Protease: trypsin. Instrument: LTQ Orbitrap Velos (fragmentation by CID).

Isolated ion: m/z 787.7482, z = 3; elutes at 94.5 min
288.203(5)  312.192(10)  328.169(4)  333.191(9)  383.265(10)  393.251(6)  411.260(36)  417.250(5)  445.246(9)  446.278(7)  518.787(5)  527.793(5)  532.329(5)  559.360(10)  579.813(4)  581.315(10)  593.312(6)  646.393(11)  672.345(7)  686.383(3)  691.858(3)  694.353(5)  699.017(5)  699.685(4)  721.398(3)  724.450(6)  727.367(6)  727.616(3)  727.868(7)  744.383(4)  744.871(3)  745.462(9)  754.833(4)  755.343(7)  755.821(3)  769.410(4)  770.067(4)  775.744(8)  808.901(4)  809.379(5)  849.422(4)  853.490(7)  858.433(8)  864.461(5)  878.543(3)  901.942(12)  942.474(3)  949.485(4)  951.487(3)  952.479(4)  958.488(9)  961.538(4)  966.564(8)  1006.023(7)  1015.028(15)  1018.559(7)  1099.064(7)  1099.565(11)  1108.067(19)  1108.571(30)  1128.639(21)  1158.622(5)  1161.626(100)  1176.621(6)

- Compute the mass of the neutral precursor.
  Evaluating 3 × (m/z − 1.00728) gives 2360.223 Da.

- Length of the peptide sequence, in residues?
  Residues: 22.

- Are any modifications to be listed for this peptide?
  None.

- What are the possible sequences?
  EASKEPVVTLMGTGSEVSLLWK (prob. 0.99)

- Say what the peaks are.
  - 333.191: y2
- 445.246: internal VTLM
- 446.278: y3
- 518.787: b10-18(2+)
- 527.793: b10(2+)
- 559.360: y4
- 579.813: y11-18(2+)
- 593.312: b11(2+)
- 646.393: y5
- 672.345: b13(2+)
- 691.858: b14-18(2+)
- 744.383: b15(2+)
- 745.462: y6
- 808.901: b16(2+)
- 849.422: b17-18(2+)
- 858.433: b17(2+)
- 901.942: b18(2+)
- 949.485: b19-18(2+)
- 958.488: b19(2+)
- 961.538: y8
- 1006.023: b20-18(2+)
- 1015.028: b20(2+)
- 1018.559: y9
- 1099.064: b21-18(2+)
- 1099.565: b21-17(2+)
- 1108.067: b21(2+)
- 1108.571: b21(2+) 13C
- 1158.622: y11-18
- 1176.621: y11

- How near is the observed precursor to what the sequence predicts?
  Since the calculated m/z is 787.7505, the error works out to -3.0 ppm.

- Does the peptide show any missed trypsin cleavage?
  missed=1; after K4.

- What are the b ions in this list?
  b10, b11, b13, b15, b16, b17, b18, b19, b20 and b21.